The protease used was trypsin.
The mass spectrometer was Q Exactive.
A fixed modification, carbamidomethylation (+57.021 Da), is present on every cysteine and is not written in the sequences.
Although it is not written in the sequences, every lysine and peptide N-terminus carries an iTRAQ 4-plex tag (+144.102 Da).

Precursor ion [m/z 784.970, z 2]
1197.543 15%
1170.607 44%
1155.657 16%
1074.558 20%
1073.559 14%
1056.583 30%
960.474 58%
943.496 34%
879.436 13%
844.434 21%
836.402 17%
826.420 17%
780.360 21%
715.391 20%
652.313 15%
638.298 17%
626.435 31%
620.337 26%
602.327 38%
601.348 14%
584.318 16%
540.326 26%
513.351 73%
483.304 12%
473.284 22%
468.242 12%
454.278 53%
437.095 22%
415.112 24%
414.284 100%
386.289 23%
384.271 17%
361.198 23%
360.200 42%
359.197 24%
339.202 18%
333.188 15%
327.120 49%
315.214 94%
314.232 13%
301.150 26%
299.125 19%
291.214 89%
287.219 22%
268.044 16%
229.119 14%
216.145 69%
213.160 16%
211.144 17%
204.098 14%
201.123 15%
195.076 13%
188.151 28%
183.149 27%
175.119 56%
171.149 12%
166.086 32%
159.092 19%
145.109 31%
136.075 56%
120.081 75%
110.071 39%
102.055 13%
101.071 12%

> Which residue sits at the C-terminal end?
Residue: lysine (K).

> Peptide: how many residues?
It contains 11 residues.

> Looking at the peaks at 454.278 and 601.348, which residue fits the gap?
The step is 147.070; phenylalanine (F) has residue mass 147.068 and matches it.

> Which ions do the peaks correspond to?
102.055  Imm-E
120.081  Imm-F
136.075  Imm-Y
145.109  whole tag
188.151  a1
201.123  int(VE-CO)
213.160  int(VL)
216.145  b1
229.119  int(VE)
287.219  a2
291.214  y1
315.214  b2
386.289  a3
414.284  b3
454.278  y2
513.351  b4
584.318  y3-NH3
601.348  y3
626.435  b5
715.391  y4
826.420  y5-H2O
844.434  y5
943.496  y6
1056.583  y7
1155.657  y8

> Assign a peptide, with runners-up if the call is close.
AVVVLVENFYK [99%]